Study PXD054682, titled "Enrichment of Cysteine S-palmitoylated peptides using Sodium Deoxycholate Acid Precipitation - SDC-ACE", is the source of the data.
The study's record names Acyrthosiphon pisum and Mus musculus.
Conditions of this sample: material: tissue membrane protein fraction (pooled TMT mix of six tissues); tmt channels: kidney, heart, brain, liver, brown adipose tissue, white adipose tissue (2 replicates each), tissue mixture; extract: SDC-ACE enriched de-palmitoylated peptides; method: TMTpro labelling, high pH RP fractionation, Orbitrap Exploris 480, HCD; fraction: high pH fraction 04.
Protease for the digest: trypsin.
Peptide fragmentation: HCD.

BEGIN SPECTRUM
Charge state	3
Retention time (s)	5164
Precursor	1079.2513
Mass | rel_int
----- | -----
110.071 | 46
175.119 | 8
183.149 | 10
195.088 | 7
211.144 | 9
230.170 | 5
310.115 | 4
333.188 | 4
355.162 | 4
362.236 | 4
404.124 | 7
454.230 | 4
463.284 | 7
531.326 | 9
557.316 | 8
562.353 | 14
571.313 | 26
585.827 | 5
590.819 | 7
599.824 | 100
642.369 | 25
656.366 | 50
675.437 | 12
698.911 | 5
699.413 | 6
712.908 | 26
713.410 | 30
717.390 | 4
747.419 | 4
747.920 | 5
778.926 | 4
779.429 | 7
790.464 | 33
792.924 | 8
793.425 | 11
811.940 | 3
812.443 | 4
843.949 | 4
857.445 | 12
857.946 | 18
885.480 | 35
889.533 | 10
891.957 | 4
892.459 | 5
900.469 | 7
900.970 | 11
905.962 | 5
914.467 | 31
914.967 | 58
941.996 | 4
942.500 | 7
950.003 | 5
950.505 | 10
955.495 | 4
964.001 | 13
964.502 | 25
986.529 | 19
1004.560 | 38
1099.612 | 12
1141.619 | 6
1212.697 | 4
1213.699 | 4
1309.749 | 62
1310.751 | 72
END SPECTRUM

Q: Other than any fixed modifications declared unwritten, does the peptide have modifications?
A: Yes, specifically a TMTpro tag on the N-terminus and carbamidomethylation on C12.

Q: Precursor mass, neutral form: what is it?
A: 3234.732 Da = 3 × (m/z − 1.00728).

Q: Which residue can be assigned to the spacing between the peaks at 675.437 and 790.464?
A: The gap is 115.027, which matches aspartate (D), residue mass 115.027.

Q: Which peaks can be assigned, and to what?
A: 110.071 = H immonium, 175.119 = y1, 183.149 = internal-PI-CO, 195.088 = internal-HG, 211.144 = internal-PI, 310.115 = internal-DHG, 333.188 = y3, 355.162 = internal-PAGE, 362.236 = b1, 404.124 = internal-C[Carbamidomethyl]EN, 454.230 = internal-PAGEV, 463.284 = b2, 531.326 = y5, 562.353 = b3, 571.313 = b8(2+), 590.819 = b9-H2O(2+), 599.824 = b9(2+), 656.366 = b10(2+), 675.437 = b4, 712.908 = b11(2+), 713.410 = b11(2+) iso1, 717.390 = y7, 790.464 = b5, 792.924 = b12(2+), 793.425 = b12(2+) iso1, 857.445 = b13(2+), 857.946 = b13(2+) iso1, 885.480 = y9, 889.533 = b6, 905.962 = b14-NH3(2+), 914.467 = b14(2+), 914.967 = b14(2+) iso1, 955.495 = b15-NH3(2+), 964.001 = b15(2+), 964.502 = b15(2+) iso1, 986.529 = y10, 1004.560 = b7, 1099.612 = y11, 1141.619 = b8, 1212.697 = y12, 1213.699 = y12 iso1, 1309.749 = y13, 1310.751 = y13 iso1

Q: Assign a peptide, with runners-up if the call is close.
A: {"[TMTpro]-GTVIDVDHGIIC[Carbamidomethyl]ENVPIITPAGEVVASR": 0.99}

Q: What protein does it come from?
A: ATP-binding cassette sub-family D member 2 (Abcd2, Q61285, Mus musculus), residues 470 to 497.

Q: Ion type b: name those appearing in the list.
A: b1, b2, b3, b4, b5, b6, b7, b8, b9, b10, b11, b12, b13, b14 and b15.